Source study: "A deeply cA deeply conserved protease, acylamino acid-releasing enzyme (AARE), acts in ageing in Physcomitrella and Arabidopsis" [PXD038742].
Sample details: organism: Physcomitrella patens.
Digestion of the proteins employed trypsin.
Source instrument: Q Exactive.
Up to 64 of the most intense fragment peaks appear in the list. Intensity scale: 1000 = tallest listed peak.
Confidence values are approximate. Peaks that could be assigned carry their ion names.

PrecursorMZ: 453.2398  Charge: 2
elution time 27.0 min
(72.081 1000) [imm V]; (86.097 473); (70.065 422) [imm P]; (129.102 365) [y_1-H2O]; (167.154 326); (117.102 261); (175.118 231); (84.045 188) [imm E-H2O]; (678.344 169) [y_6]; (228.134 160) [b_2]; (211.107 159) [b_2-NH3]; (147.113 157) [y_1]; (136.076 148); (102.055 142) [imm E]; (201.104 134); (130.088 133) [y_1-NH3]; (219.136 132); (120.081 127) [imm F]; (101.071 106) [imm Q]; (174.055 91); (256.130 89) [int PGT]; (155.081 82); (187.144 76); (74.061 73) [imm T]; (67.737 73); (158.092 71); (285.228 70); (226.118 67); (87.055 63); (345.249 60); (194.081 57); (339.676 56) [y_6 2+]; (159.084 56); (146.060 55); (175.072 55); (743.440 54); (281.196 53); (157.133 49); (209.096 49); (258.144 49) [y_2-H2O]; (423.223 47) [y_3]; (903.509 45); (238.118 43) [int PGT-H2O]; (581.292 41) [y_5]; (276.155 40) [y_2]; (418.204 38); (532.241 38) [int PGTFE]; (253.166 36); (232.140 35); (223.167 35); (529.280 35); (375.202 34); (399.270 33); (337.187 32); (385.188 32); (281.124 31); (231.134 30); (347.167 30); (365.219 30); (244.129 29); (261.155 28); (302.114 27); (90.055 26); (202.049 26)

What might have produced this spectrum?
VQPGTFEK
Reliability: secure, 99%

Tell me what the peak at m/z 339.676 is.
The ion at m/z 339.676 is y_6 2+, corresponding to the last 6 residues (PGTFEK), charge 2+.

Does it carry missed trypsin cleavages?
Missed cleavages: none.